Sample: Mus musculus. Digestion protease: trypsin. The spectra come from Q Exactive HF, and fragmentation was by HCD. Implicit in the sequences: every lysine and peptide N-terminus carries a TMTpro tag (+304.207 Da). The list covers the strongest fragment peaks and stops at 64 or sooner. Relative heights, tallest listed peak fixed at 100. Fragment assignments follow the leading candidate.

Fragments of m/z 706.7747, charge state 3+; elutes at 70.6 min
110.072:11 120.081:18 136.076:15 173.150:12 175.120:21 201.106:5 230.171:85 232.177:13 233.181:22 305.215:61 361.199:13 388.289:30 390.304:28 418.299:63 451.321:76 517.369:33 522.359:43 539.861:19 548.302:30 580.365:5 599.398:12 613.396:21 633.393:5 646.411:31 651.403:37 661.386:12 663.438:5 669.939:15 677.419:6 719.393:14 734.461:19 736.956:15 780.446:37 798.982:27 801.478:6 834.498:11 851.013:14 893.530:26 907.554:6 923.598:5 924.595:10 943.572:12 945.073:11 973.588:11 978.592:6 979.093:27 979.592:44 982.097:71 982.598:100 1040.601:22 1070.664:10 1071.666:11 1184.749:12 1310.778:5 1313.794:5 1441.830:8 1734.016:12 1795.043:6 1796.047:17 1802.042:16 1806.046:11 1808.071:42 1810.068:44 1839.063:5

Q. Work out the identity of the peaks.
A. y1 +K 451.321, y2 +A 522.359, y3 +E 651.403, y4 +E 780.446, y5 +L 893.530, y6 +F 1040.601, y7 2+ +K 736.956, y8 2+ +E 801.478, y9 2+ +V 851.013, b1 +L 418.299, b2 +V 517.369, b3 +E 646.411, b4 2+ +K 539.861, b5 2+ +F 613.396, b6 2+ +L 669.939, b7 2+ +E 734.461, b8 2+ +E 798.982, b9 2+ +A 834.498, y3-H2O 633.393, a1 390.304, F immonium 120.081, intact tag 305.215

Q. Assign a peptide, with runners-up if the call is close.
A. LVEKFLEEAK, probability 99%